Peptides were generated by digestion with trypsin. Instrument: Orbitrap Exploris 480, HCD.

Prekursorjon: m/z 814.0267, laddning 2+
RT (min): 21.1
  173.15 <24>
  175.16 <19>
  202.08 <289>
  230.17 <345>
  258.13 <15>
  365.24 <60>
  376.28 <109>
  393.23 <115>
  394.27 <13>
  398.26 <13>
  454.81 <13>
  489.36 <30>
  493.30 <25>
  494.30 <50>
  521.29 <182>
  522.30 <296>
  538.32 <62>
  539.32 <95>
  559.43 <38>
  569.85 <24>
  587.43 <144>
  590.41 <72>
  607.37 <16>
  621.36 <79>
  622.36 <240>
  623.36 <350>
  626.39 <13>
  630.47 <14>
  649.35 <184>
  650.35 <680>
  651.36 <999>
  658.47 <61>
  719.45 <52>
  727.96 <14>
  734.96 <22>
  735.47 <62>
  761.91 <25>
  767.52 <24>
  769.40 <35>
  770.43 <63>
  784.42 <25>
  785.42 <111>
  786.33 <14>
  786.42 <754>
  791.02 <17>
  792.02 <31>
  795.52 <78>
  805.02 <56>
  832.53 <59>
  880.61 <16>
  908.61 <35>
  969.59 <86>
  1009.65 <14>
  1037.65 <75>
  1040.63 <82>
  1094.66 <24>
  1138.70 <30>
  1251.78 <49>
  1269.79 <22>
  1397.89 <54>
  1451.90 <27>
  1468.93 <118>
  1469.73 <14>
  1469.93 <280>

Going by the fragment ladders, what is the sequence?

Precursor at m/z 814.0267 and 2+, hence neutral mass 1626.039 Da.

y ions in order from the C-terminus, measured from water plus a proton (19.018):
y1 376.28: +357.26 = K(+229.16)
y2 489.36: +113.08 = L/I
y3 590.41: +101.05 = T
y4 719.45: +129.04 = E
y5 832.53: +113.08 = L/I
y6 969.59: +137.06 = H
y7 1040.63: +71.04 = A
From the last y ion to the intact peptide (MH+): 586.42 = K(+229.16) with the terminal +229.16

In the b series, reading runs from the N-terminus and begins at a proton (1.007):
b1 587.43: +586.42 = K(+229.16) with the terminal +229.16
b2 658.47: +71.04 = A
b3 795.52: +137.05 = H
b4 908.61: +113.09 = L/I
b5 1037.65: +129.04 = E
b6 1138.70: +101.05 = T
b7 1251.78: +113.08 = L/I
Last b ion to MH+ minus water: 357.26 = K(+229.16)

Calculated mass 1626.044 Da; matched peptide [TMT6plex]-K[TMT6plex]AHLETLK[TMT6plex]. The ladders do not distinguish L from I.

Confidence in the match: confident
Fragment annotation: cleaved tag 230.17 | y1 376.28 | b4^2 454.81 | y2 489.36 | a1 559.43 | b6^2 569.85 | b1 587.43 | y3 590.41 | b7^2 626.39 | a2 630.47 | b2 658.47 | y4 719.45 | a3 767.52 | b3 795.52 | p-18^2 805.02 | y5 832.53 | a4 880.61 | b4 908.61 | y6 969.59 | a5 1009.65 | b5 1037.65 | y7 1040.63 | b6 1138.70 | b7 1251.78